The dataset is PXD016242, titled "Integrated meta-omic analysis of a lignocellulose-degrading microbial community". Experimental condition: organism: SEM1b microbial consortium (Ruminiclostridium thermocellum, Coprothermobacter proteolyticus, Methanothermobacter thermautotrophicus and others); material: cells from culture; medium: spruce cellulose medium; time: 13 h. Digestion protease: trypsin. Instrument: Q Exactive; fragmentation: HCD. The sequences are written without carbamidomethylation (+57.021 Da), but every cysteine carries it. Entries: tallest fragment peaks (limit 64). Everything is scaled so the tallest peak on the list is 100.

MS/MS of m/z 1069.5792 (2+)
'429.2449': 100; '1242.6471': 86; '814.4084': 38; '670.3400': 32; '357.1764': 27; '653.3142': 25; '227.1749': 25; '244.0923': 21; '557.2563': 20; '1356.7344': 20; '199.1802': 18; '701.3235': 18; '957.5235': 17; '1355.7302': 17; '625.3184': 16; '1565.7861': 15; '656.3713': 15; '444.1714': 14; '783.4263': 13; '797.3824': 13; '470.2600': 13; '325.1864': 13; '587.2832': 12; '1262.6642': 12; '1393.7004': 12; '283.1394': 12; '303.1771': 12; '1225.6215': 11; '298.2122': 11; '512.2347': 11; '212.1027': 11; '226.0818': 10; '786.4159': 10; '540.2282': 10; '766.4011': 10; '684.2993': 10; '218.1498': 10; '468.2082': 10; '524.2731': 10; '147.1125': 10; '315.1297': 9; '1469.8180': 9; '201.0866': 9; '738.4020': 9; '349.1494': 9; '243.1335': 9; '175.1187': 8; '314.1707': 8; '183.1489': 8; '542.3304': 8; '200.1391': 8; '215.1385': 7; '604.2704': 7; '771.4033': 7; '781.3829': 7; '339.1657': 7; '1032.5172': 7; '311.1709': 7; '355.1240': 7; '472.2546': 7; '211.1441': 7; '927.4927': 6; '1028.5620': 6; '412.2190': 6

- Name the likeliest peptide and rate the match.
  LIAENELLPLNFDNIPNAK
Match probability: 99%

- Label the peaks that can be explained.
  147.1125 y1, 183.1489 internal LP-CO, 199.1802 a2, 200.1391 y2-H2O, 201.0866 internal AE, 211.1441 internal LP, 212.1027 internal PN, 215.1385 internal EL-CO, 218.1498 y2, 226.0818 internal EN-H2O, 227.1749 b2, 243.1335 internal EL, 244.0923 internal EN, 283.1394 internal PNA, 298.2122 b3, 314.1707 internal IAE, 315.1297 internal AEN, 325.1864 internal PLN, 339.1657 internal NEL-H2O, 357.1764 internal NEL, 412.2190 y4-NH3, 429.2449 y4, 444.1714 internal AENE, 470.2600 internal NELL, 472.2546 internal PLNF, 524.2731 b5-NH3, 542.3304 y5, 587.2832 internal PLNFD, 653.3142 b6-NH3, 656.3713 y6, 670.3400 b6, 701.3235 internal PLNFDN, 766.4011 b7-NH3, 771.4033 y7, 783.4263 b7, 1032.5172 y9, 1225.6215 y11-NH3, 1242.6471 y11, 1355.7302 y12, 1356.7344 y12 M+1

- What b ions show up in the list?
  b2, b3, b6 and b7.

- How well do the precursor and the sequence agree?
  Computed m/z 1069.5782, giving +0.9 ppm error.

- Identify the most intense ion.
  That's y4 at m/z 429.2449, in other words the last 4 residues (PNAK), charge 1+.